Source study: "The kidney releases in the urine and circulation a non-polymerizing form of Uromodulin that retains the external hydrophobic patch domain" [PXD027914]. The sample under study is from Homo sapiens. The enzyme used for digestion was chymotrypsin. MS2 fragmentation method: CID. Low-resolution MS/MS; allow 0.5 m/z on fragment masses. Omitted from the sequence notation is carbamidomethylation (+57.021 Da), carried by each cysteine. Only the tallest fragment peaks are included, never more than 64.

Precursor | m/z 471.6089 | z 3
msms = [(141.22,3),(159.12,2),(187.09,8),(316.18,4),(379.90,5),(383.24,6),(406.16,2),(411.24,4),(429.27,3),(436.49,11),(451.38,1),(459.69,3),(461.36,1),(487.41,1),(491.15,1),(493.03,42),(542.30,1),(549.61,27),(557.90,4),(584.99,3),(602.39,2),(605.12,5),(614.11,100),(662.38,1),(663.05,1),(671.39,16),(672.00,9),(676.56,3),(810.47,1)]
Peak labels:
y_5	602.39
y_6++ +R	379.90
y_7++ +I	436.49
y_8++ +I	493.03
y_9++ +I	549.61
y_10++ +E	614.11
y_11++ +D	671.39
b_2 +AD	187.09
b_3 +E	316.18
b_4 +I	429.27
b_5 +I	542.30
b_7++ +IR	406.16
y_10-H2O++	605.12
b_4-H2O	411.24
a_2	159.12
Proposed sequence: ADEIIIRDLNIK (99%)
Modifications: none
Monoisotopic mass: 1411.8035 Da
Error: +1.0 ppm
Intensity explained: 86%
Taxon: Homo sapiens
Measured neutral mass: 1411.805 Da